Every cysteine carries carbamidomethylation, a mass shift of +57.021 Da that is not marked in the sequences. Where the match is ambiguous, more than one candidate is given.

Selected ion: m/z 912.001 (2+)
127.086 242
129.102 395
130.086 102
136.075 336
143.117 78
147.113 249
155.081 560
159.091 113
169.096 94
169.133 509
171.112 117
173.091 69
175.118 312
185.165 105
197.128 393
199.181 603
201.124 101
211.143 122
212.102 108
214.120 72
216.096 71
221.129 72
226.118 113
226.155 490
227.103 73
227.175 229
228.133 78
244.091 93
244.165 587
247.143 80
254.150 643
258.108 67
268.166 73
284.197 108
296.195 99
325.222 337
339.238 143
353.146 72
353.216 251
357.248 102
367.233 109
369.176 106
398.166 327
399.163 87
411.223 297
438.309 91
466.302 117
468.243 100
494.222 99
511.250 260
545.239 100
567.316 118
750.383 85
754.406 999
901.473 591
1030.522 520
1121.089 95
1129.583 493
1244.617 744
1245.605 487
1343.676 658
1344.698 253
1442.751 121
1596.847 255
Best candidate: IIGPVVDVEFPNGELPK, probability 0.99
PTMs: none
Monoisotopic mass: 1821.9877 Da
Backbone bonds with an ion: 12 of 16
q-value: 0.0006
Protein match: ATP synthase subunit beta (atpB, G9FI98)
Observed mass: 1821.987 Da
Termini: one end was not made by the enzyme
Ion assignments:
y1+: 147.113
y2+: 244.165
y3+: 357.248
y7+: 754.406
y8+: 901.473
y9+: 1030.522
y10+: 1129.583
y11+: 1244.617
y12+: 1343.676
y13+: 1442.751
y15+: 1596.847
b2+: 227.175
b3+: 284.197
y1-H2O+: 129.102
y1-NH3+: 130.086
y2-H2O+: 226.155
y3-H2O+: 339.238
a2+: 199.181
internal GP-CO: 127.086
internal IG-CO: 143.117
internal GP: 155.081
internal PV-CO: 169.133
internal IG: 171.112
internal PV: 197.128
internal LP: 211.143
internal PN: 212.102
internal GPV: 254.150
internal IGP: 268.166
internal PVV: 296.195
internal GPVV: 353.216
internal IGPV: 367.233
internal PNGE: 398.166
internal PVVD: 411.223
internal PNGEL: 511.250

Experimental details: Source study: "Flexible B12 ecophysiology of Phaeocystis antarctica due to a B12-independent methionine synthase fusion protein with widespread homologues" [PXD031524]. The sample under study is from Phaeocystis antarctica. Proteins were cut into peptides with trypsin. Spectra from Q Exactive.